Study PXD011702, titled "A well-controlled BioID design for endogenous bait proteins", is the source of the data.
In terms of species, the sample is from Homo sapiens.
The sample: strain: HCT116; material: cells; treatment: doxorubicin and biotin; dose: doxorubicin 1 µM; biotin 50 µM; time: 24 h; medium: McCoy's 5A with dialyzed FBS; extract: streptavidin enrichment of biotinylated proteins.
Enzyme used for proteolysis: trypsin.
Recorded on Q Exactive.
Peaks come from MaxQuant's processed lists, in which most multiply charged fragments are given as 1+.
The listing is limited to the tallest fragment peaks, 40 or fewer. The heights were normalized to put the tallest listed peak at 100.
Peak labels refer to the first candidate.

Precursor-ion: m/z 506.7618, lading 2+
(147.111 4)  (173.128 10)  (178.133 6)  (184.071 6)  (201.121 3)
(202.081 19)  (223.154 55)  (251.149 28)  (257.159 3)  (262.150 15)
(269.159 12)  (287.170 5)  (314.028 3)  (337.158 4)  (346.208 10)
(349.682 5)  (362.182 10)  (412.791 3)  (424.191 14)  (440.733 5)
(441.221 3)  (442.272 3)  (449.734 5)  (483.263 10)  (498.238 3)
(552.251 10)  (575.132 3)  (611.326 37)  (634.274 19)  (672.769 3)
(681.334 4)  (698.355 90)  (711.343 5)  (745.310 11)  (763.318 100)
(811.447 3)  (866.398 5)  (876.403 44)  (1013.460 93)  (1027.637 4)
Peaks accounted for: {"y1 +K": 147.11, "y3 +AQ": 346.21, "y4 +H": 483.26, "y6 +GA": 611.33, "y7 +S": 698.36, "y7++": 349.68, "y8 +L": 811.45, "y9++ +S": 449.73, "b3 +GGS": 202.08, "b10": 866.40, "y2-H2O": 257.16, "y7-NH3": 681.33, "y9-H2O++": 440.73, "y9-NH3++": 441.22, "b3-H2O": 184.07, "prec-NH3++": 498.24, "int(HAQ)": 337.16}
Possible peptides:
#1 GGSLSGAHAQK - almost certain
Modified residues: none
Elemental formula: C41H69N15O15
Share of listed intensity explained: 32%
From protein: Propionyl-CoA carboxylase beta chain, mitochondrial (PCCB, P05166)
Protein's organism: Homo sapiens
Cleavage: one end was not made by the enzyme
Stretches of unproven order: G6-A7, A9-Q10